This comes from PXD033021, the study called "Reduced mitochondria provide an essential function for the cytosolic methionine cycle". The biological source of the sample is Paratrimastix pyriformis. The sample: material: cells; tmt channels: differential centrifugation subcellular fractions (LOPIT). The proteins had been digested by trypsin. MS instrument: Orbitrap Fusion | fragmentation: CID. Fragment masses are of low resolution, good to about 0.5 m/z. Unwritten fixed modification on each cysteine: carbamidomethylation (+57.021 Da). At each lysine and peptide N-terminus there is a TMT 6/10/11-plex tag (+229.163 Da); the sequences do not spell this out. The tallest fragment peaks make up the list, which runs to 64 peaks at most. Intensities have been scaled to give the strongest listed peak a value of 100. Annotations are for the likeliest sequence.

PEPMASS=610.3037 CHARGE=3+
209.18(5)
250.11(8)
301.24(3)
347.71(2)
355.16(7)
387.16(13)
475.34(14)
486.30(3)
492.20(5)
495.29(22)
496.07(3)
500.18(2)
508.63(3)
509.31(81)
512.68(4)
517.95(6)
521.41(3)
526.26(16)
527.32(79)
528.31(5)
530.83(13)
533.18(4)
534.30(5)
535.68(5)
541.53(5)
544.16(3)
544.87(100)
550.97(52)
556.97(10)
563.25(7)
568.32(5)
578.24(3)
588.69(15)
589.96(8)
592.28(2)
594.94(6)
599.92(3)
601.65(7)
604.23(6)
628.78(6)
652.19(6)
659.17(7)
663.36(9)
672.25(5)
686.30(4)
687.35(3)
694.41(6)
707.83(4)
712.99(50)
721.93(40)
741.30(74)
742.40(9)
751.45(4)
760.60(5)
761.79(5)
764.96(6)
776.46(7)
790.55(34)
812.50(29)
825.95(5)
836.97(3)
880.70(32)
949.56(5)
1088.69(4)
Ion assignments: 250.11 y2 | 301.24 b1 | 387.16 y3 | 475.34 y9++ | 486.30 y4 | 509.31 b8++ | 526.26 b3 | 527.32 b14+++ | 530.83 y10-H2O++ | 544.87 b9++ | 550.97 b15+++ | 568.32 y11++ | 663.36 b12-H2O++ | 694.41 b5 | 712.99 b13-H2O++ | 721.93 b13++ | 741.30 y7 | 742.40 y7 13C | 751.45 b6 | 764.96 y15++ | 790.55 b14++ | 812.50 y8 | 825.95 b15++ | 880.70 b7 | 949.56 y9 | 1088.69 b9
Likeliest peptide: APQPAGEHAPASVHAC [confident, 99%]
Calculated monoisotopic mass: 1827.8889 Da
Mass error: +0.2 ppm
Bond coverage: 11 of 15
Taxon: Paratrimastix pyriformis
Observed mass: 1827.889 Da